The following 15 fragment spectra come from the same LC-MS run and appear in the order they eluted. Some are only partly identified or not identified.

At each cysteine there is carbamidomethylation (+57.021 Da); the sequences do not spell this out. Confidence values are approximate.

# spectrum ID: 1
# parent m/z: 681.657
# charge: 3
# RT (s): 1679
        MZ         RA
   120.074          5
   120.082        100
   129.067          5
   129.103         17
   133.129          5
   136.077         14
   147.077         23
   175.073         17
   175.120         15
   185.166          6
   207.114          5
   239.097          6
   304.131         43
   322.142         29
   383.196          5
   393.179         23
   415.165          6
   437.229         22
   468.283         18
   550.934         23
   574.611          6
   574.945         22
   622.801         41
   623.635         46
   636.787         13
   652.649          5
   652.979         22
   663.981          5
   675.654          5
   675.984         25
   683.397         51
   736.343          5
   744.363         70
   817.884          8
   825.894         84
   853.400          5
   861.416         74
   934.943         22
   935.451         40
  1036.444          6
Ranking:
1. SSFAYKDQNENRWQNR (confidence 0.90)
Chemical formula: C87H127N29O29; Explained intensity: 75%; Protein's organism: Homo sapiens
Matched peaks:
120.082 → imm(F)
136.077 → imm(Y)
147.077 → a2
175.073 → b2
175.120 → y1
304.131 → b3-H2O
322.142 → b3
393.179 → b4
437.229 → y6²⁺
574.611 → y13³⁺
622.801 → y9²⁺
623.635 → y14³⁺
652.649 → y15³⁺
675.654 → parent-H2O³⁺
675.984 → parent-NH3³⁺
744.363 → y11²⁺
825.894 → y12²⁺
861.416 → y13²⁺
934.943 → y14²⁺
935.451 → y14²⁺ 13C

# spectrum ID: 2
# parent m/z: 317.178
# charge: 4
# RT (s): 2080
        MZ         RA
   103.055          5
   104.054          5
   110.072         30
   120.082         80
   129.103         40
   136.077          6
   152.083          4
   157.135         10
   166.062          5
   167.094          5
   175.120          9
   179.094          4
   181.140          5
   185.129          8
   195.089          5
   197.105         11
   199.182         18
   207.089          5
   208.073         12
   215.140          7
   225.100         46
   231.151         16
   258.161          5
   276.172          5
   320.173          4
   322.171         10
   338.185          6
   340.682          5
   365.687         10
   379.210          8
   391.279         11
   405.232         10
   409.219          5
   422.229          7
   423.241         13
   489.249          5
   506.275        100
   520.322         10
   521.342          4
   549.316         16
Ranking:
1. KFFLSHPAYR (confidence 0.99)
Chemical formula: C62H88N16O13; Explained intensity: 64%
Matched peaks:
110.072 → imm(H)
120.082 → imm(F)
136.077 → imm(Y)
175.120 → y1
197.105 → int(SH-CO)
207.089 → int(SH-H2O)
225.100 → int(SH)
258.161 → b2-H2O
276.172 → b2
320.173 → y2-H2O
322.171 → y5²⁺
338.185 → y2
365.687 → y6²⁺
405.232 → b3-H2O
409.219 → y3
422.229 → y7²⁺
423.241 → b3
489.249 → y4-NH3
506.275 → y4

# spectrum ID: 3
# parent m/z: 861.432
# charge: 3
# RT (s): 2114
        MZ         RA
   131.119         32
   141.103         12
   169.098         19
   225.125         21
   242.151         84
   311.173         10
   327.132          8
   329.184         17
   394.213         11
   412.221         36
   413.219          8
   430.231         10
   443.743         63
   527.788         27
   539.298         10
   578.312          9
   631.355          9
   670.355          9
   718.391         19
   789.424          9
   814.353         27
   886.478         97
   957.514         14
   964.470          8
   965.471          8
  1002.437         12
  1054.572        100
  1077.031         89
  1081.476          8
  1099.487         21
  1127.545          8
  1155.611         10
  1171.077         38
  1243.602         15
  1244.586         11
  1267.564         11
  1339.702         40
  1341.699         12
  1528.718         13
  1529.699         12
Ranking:
1. LQSTPGAANKCDPSTPAPASSAALNR (confidence 0.90)
Chemical formula: C106H176N34O39S; Explained intensity: 80%; Protein's organism: Homo sapiens
Matched peaks:
141.103 → int(PA-CO)
169.098 → int(PA)
225.125 → b2-NH3
242.151 → b2
311.173 → b3-H2O
329.184 → b3
412.221 → b4-H2O
430.231 → b4
443.743 → y9²⁺
527.788 → y11²⁺
539.298 → int(PGAANK)
578.312 → y12²⁺
631.355 → y6
670.355 → y14²⁺
718.391 → y7
789.424 → y8
886.478 → y9
957.514 → y10
964.470 → y19²⁺
1054.572 → y11
1077.031 → y22²⁺
1127.545 → y23²⁺
1155.611 → y12
1171.077 → y24²⁺
1339.702 → y14
1528.718 → b15

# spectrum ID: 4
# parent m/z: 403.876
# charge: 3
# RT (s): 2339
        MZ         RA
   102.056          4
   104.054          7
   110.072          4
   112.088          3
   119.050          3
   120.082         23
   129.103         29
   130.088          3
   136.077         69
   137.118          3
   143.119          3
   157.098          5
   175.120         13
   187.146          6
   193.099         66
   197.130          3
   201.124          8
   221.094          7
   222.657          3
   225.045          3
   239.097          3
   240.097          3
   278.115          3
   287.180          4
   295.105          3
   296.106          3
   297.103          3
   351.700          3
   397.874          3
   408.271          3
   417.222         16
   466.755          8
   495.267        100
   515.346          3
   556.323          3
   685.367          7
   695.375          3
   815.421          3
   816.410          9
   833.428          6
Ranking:
1. GYGVMEEIRR (confidence 0.99)
Chemical formula: C51H84N16O16S; Explained intensity: 82%; Protein's organism: Homo sapiens
Matched peaks:
102.056 → imm(E)
104.054 → imm(M)
112.088 → imm(R-NH3)
129.103 → int(GV-CO)
136.077 → imm(Y)
157.098 → int(GV)
175.120 → y1
193.099 → a2
221.094 → b2
222.657 → y3²⁺
278.115 → b3
287.180 → y4²⁺
351.700 → y5²⁺
397.874 → parent-H2O³⁺
417.222 → y6²⁺
466.755 → y7²⁺
495.267 → y8²⁺
556.323 → y4-NH3
685.367 → y5-NH3
815.421 → y6-H2O
816.410 → y6-NH3
833.428 → y6

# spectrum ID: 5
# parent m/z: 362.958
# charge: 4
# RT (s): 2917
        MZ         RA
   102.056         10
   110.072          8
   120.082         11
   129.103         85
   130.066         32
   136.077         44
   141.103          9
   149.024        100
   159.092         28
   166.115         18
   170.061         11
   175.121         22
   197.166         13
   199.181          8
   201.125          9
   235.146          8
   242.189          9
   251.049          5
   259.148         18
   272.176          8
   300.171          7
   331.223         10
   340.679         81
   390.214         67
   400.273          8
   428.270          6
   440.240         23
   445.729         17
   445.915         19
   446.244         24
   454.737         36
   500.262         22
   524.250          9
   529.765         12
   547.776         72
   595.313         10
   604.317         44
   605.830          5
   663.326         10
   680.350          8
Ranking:
1. IKLWEVYGERR (confidence 0.99)
Chemical formula: C67H105N19O17; Explained intensity: 60%; Protein's organism: Homo sapiens
Matched peaks:
102.056 → imm(E)
136.077 → imm(Y)
159.092 → imm(W)
166.115 → y2²⁺
175.121 → y1
242.189 → b2
259.148 → y4²⁺
272.176 → int(LW-CO)
300.171 → int(LW)
331.223 → y2
340.679 → y5²⁺
390.214 → y6²⁺
428.270 → int(KLW)
445.729 → y7-H2O²⁺
445.915 → y10³⁺
454.737 → y7²⁺
500.262 → y4-NH3
547.776 → y8²⁺
595.313 → y9-H2O²⁺
604.317 → y9²⁺
663.326 → y5-NH3
680.350 → y5

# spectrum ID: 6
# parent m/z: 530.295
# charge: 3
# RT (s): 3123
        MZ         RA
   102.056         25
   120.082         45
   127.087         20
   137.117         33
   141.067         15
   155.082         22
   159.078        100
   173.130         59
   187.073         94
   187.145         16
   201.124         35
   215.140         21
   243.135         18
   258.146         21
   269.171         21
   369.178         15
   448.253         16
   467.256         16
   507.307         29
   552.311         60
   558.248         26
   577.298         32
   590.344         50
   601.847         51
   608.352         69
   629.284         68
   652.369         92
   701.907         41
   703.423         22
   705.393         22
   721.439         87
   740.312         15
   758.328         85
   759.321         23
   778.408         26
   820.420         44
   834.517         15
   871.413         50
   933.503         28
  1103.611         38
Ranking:
1. DAVTVGLLDKETATR (confidence 0.99)
Chemical formula: C67H117N19O25; Explained intensity: 50%; Protein's organism: Homo sapiens
Matched peaks:
102.056 → imm(E)
159.078 → a2
173.130 → int(VT-CO)
187.073 → b2
201.124 → int(VT)
258.146 → a3
369.178 → b4-H2O
448.253 → y4
467.256 → y8²⁺
552.311 → y10²⁺
577.298 → y5
601.847 → y11²⁺
652.369 → y12²⁺
701.907 → y13²⁺
705.393 → y6
820.420 → y7
933.503 → y8
1103.611 → y10

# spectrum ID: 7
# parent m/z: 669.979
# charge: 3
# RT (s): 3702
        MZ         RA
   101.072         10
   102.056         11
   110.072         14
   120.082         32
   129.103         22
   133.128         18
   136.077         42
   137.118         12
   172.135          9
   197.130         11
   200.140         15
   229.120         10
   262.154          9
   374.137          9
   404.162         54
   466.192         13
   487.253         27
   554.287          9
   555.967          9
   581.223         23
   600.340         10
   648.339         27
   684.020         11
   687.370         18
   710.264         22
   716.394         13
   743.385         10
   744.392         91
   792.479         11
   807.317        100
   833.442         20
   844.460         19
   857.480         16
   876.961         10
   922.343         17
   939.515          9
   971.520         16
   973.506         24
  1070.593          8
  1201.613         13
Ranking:
1. AKLGYDPVELDPEDMCR (confidence 0.99)
Chemical formula: C85H134N22O30S2; Explained intensity: 53%; Protein's organism: Homo sapiens
Matched peaks:
102.056 → imm(E)
136.077 → imm(Y)
197.130 → int(PV)
200.140 → b2
229.120 → int(VE)
404.162 → y6²⁺
466.192 → y3
487.253 → b9²⁺
554.287 → int(PVELD)
581.223 → y4
648.339 → b6
710.264 → y5
807.317 → y6
844.460 → b8
922.343 → y7
973.506 → b9
1201.613 → b11

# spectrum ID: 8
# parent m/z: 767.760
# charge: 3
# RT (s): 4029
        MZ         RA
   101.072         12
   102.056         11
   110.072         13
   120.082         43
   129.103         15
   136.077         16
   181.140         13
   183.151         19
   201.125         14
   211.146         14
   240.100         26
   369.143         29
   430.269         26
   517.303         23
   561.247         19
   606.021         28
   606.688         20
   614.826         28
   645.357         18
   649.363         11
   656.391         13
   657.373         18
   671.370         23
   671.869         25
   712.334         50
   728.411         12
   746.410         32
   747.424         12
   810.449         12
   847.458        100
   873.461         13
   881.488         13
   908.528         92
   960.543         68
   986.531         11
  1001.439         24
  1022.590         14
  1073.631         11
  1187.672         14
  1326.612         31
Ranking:
1. KKEQMIDLQNLLTTQSPSVK (confidence 0.99)
Chemical formula: C99H173N27O33S; Explained intensity: 44%; Protein's organism: Homo sapiens
Matched peaks:
101.072 → imm(Q)
102.056 → imm(E)
129.103 → b2²⁺
430.269 → y4
517.303 → y5
614.826 → b10²⁺
645.357 → y6
649.363 → y12-H2O²⁺
671.370 → b11²⁺
671.869 → b11²⁺ 13C
746.410 → y7
847.458 → y8
873.461 → b7
960.543 → y9
1073.631 → y10
1187.672 → y11

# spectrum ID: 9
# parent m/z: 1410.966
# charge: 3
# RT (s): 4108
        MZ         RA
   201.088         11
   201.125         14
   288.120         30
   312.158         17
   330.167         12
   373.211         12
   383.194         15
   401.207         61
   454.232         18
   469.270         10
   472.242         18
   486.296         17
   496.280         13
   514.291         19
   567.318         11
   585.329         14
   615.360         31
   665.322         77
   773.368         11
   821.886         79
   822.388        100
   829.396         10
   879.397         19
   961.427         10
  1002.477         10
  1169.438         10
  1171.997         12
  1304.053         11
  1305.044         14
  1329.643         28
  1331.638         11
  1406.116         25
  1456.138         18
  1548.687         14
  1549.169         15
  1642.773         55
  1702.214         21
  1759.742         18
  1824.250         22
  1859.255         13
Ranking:
1. LSEALAEDGSYNAVGFTYGSDYYDPSEPTEEEEPSKQR (confidence 0.90)
Chemical formula: C183H264N44O72; Explained intensity: 77%; Protein's organism: Homo sapiens
Matched peaks:
201.088 → int(EA)
201.125 → b2
288.120 → int(SEA)
312.158 → b3-H2O
330.167 → b3
373.211 → a4
383.194 → b4-H2O
401.207 → b4
486.296 → a5
496.280 → b5-H2O
514.291 → b5
567.318 → b6-H2O
585.329 → b6
615.360 → y5
665.322 → y11²⁺
773.368 → y13²⁺
821.886 → y14²⁺
822.388 → y14²⁺ 13C
829.396 → b8
879.397 → y15²⁺
1002.477 → y8
1171.997 → y20²⁺
1304.053 → y22²⁺
1329.643 → y11
1406.116 → y24²⁺
1642.773 → y14

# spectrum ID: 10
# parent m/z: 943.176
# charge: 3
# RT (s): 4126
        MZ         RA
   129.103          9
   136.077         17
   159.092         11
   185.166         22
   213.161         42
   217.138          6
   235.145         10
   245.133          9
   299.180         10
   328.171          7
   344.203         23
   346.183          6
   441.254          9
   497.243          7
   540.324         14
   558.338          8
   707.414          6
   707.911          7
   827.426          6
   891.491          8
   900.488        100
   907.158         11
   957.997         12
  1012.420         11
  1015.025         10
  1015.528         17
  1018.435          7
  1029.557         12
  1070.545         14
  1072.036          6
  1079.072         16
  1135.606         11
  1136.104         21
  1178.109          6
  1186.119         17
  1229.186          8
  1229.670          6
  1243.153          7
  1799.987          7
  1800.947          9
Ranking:
1. VLMLTLQNDPPSLETGVQDKEMLKK (confidence 0.90)
Chemical formula: C123H211N31O40S2; Explained intensity: 70%; Protein's organism: Homo sapiens
Matched peaks:
129.103 → y1-H2O
185.166 → a2
213.161 → b2
217.138 → int(LM-CO)
245.133 → int(LM)
328.171 → int(MLT-H2O)
344.203 → b3
346.183 → int(MLT)
540.324 → b5-H2O
558.338 → b5
891.491 → y7
900.488 → y16²⁺
957.997 → y17²⁺
1015.025 → y18²⁺
1015.528 → y18²⁺ 13C
1070.545 → y19-NH3²⁺
1079.072 → y19²⁺
1135.606 → y20²⁺
1136.104 → y20²⁺ 13C
1186.119 → y21²⁺
1799.987 → y16

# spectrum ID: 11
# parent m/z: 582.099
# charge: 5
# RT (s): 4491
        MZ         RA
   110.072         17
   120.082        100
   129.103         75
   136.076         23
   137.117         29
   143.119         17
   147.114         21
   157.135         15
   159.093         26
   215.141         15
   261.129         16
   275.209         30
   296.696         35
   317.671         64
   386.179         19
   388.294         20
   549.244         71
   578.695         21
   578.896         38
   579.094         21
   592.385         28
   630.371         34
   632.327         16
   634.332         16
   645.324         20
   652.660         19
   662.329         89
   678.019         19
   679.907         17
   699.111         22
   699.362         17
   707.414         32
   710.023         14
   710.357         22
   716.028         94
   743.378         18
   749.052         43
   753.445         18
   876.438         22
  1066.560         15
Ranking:
1. NDRYIVN(deam)GSHEANKLQDMLDGFIKK (confidence 0.80)
2. none of these (confidence 0.20)
Matched peaks:
110.072 → imm(H)
120.082 → imm(F)
129.103 → y1-H2O
136.076 → imm(Y)
147.114 → y1
275.209 → y2
296.696 → y5²⁺
386.179 → b3
388.294 → y3
549.244 → b4
578.695 → parent-NH3⁵⁺
578.896 → parent-NH3⁵⁺ 13C
579.094 → parent-NH3⁵⁺ 13C2
592.385 → y5
634.332 → a5
662.329 → b5
707.414 → y6
716.028 → y19³⁺
749.052 → y20³⁺
1066.560 → y9

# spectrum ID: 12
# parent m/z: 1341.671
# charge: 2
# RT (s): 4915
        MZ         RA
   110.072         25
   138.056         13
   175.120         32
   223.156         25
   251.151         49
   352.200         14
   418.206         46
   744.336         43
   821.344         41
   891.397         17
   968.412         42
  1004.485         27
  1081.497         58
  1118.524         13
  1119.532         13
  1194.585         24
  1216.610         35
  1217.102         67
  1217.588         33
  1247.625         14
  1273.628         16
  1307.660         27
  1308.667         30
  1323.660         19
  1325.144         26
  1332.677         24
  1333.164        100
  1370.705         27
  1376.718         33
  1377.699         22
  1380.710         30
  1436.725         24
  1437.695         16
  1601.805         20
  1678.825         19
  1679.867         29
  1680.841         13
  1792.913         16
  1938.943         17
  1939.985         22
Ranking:
1. HLTYNDFINKELILFSNSDNER (confidence 0.99)
Chemical formula: C119H180N32O39; Explained intensity: 70%; Protein's organism: Homo sapiens
Matched peaks:
110.072 → imm(H)
175.120 → y1
223.156 → a2
251.151 → b2
352.200 → b3
418.206 → y3
744.336 → b6
821.344 → y7
891.397 → b7
968.412 → y8
1004.485 → b8
1081.497 → y9
1118.524 → b9
1119.532 → b9 13C
1194.585 → y10
1216.610 → y20²⁺
1217.102 → y20²⁺ 13C
1307.660 → y11
1308.667 → y11 13C
1332.677 → parent-H2O²⁺
1333.164 → parent-NH3²⁺
1436.725 → y12
1601.805 → b13
1678.825 → y14

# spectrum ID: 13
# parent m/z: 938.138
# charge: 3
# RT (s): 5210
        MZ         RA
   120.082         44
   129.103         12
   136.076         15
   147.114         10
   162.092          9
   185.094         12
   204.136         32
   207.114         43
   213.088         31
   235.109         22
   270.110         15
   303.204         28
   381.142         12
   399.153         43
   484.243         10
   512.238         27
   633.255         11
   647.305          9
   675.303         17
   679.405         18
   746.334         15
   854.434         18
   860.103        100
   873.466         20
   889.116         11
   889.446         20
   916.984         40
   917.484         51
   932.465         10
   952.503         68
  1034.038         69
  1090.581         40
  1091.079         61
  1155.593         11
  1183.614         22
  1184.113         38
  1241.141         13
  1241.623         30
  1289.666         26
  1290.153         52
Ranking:
1. FSPDGELYASGSEDGTLRLWQTVVGK (confidence 0.90)
Chemical formula: C125H190N32O42; Explained intensity: 83%; Protein's organism: Homo sapiens
Matched peaks:
120.082 → imm(F)
129.103 → y1-H2O
136.076 → imm(Y)
147.114 → y1
185.094 → int(SP)
204.136 → y2
207.114 → a2
213.088 → int(PD)
235.109 → b2
270.110 → int(PDG)
303.204 → y3
399.153 → int(PDGE)
512.238 → int(PDGEL)
633.255 → b6
675.303 → int(PDGELY)
679.405 → y12²⁺
746.334 → b7
860.103 → y24³⁺
873.466 → y16²⁺
889.116 → y25³⁺
889.446 → y25³⁺ 13C
916.984 → y17²⁺
917.484 → y17²⁺ 13C
932.465 → parent-NH3³⁺
952.503 → y18²⁺
1034.038 → y19²⁺
1090.581 → y20²⁺
1091.079 → y20²⁺ 13C
1183.614 → y22²⁺
1184.113 → y22²⁺ 13C

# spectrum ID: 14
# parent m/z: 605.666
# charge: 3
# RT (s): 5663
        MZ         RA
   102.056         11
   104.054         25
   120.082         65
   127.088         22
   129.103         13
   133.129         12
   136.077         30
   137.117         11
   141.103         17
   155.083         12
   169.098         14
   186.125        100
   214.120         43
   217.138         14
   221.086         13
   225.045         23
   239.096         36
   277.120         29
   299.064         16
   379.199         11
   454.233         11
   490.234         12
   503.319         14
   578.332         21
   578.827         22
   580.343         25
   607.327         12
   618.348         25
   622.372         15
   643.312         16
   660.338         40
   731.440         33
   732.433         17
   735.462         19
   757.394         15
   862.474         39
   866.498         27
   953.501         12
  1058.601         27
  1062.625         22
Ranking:
1. NVFELGPPVMLDAATLK (confidence 0.99)
Chemical formula: C83H135N19O24S; Explained intensity: 61%; Protein's organism: Homo sapiens
Matched peaks:
102.056 → imm(E)
104.054 → imm(M)
120.082 → imm(F)
127.088 → int(GP-CO)
129.103 → y1-H2O
155.083 → int(GP)
186.125 → a2
214.120 → b2
277.120 → int(FE)
490.234 → b4
503.319 → y5
578.332 → y11²⁺
618.348 → y6
643.312 → b6-NH3
660.338 → b6
731.440 → y7
757.394 → b7
862.474 → y8
953.501 → b9
1058.601 → y10

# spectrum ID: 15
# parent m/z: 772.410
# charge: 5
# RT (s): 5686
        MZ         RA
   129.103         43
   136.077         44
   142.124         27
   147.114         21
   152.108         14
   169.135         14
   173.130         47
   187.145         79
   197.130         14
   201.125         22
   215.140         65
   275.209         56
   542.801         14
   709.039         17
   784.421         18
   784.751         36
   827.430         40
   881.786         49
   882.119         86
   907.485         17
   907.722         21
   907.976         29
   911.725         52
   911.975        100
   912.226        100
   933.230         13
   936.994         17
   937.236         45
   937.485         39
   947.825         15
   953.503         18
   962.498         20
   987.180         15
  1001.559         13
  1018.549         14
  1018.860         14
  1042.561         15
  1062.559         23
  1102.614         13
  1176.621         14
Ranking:
1. LTSELDKLTTLYENLSIHNQQLEEEVKDLADKK (confidence 0.90)
Chemical formula: C168H277N43O60; Explained intensity: 48%; Protein's organism: Homo sapiens
Matched peaks:
129.103 → y1-H2O
136.077 → imm(Y)
147.114 → y1
187.145 → a2
197.130 → b2-H2O
215.140 → b2
275.209 → y2
542.801 → b10-H2O²⁺
784.421 → y20³⁺
784.751 → y20³⁺ 13C
827.430 → y21³⁺
881.786 → y22³⁺
882.119 → y22³⁺ 13C
962.498 → y16²⁺
1001.559 → b9
1062.559 → y18²⁺
1102.614 → b10

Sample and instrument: The biological source of the sample is Homo sapiens. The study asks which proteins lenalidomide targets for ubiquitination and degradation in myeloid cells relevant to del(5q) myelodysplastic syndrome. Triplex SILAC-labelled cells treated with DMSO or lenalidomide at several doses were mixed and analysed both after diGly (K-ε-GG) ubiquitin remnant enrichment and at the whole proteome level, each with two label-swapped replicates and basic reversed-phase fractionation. Recorded for this sample: extract: whole proteome; method: triplex SILAC (light/medium/heavy), basic reversed-phase fractionation, Q Exactive; silac mix: light DMSO, medium lenalidomide 1 uM, heavy lenalidomide 10 uM; fraction: 20. The digestion used trypsin. Acquired with HCD fragmentation.